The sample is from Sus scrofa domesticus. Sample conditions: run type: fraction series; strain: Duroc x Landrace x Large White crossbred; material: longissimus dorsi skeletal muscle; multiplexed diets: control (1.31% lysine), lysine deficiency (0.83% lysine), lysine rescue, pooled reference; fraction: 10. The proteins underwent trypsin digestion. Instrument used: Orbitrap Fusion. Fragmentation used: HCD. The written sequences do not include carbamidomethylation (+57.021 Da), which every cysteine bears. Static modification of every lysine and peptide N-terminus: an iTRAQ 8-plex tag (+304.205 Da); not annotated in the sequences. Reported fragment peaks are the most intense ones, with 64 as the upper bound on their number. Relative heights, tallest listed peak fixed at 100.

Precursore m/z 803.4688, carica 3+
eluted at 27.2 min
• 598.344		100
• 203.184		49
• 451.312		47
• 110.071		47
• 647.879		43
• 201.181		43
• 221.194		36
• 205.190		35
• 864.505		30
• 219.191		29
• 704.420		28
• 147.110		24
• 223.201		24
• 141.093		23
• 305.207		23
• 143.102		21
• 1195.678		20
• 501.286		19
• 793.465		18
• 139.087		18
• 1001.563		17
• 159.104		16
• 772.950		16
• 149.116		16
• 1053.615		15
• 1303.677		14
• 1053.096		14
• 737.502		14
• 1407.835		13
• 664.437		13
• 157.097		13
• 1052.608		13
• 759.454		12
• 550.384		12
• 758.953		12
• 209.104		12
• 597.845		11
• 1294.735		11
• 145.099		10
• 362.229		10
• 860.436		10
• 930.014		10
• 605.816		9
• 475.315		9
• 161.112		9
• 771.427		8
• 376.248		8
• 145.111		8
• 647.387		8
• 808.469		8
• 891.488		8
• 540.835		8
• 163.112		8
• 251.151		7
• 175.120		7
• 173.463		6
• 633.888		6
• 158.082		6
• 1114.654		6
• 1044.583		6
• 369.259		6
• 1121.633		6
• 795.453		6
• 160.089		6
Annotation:
| m/z | ion |
|---|---|
| 451.312 | y1 +K |
| 550.384 | y2 +V |
| 793.465 | y4 +EN |
| 864.505 | y5 +A |
| 1001.563 | y6 +H |
| 501.286 | y6^2 |
| 1114.654 | y7 +L |
| 737.502 | b1 +K |
| 369.259 | b1^2 |
| 540.835 | b4^2 +TQN |
| 1195.678 | b5 +D |
| 598.344 | b5^2 |
| 1294.735 | b6 +V |
| 647.879 | b6^2 |
| 1407.835 | b7 +L |
| 704.420 | b7^2 |
| 772.950 | b8^2 +H |
| 808.469 | b9^2 +A |
| 930.014 | b11^2 +EN |
| 209.104 | int(HA) |
| 251.151 | int(LH) |
| 110.071 | immonium H |
Plausible peptides:
  KTQNDVLHAENVK - very strong
PTMs: only the fixed ones
Precursor mass error: -4.4 ppm
Intensity explained: 44%
Neutral mass: 2407.385 Da
Stretches of unproven order: T2-N4, E10-N11